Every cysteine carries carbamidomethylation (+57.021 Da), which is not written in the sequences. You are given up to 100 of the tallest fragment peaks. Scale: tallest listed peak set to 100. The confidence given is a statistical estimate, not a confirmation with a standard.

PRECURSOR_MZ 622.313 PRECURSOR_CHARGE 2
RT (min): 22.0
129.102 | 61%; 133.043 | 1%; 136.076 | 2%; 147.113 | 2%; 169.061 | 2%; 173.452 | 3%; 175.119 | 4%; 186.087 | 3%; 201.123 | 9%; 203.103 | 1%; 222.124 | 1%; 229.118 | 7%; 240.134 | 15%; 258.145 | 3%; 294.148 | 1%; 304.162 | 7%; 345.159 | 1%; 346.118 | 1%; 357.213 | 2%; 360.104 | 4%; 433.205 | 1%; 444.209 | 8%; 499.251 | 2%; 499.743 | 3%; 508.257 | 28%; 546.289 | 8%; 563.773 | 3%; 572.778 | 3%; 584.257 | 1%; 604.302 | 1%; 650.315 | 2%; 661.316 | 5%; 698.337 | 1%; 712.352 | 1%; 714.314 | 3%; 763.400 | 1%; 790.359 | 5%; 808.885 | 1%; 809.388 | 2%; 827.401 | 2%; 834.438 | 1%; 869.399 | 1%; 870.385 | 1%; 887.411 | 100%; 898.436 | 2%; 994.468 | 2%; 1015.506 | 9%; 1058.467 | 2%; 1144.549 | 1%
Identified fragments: y1 175.119, a2 201.123, b2 229.118, internal-EK-H2O 240.134, internal-EK 258.145, y2 304.162, b3 357.213, y3 433.205, y7(2+) 444.209, y8-H2O(2+) 499.251, y8-NH3(2+) 499.743, y8(2+) 508.257, y4 546.289, y9-H2O(2+) 563.773, y9(2+) 572.778, internal-PEDLE 584.257, y5 661.316, b6 698.337, y6 790.359, y7-H2O 869.399, y7-NH3 870.385, y7 887.411, y8 1015.506, y9 1144.549
Proposed peptide: VEKPEDLEER
Assignment confidence: 0.99
PTMs: none | Cleavages seen: 9 of 9 | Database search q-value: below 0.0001 | From protein: Pyruvate dehydrogenase [ubiquinone] (poxB, A0AA86AM35) | Taxon: Sulfurospirillum multivorans | Order not shown by the fragments: none

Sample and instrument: The study covers Sulfurospirillum multivorans and Sulfurospirillum cavolei NBRC 109482. Sample details: material: cells; extract: crude extract, short SDS gel cleanup. Protein digestion was performed with trypsin. Instrument: Orbitrap Fusion; fragmentation: HCD.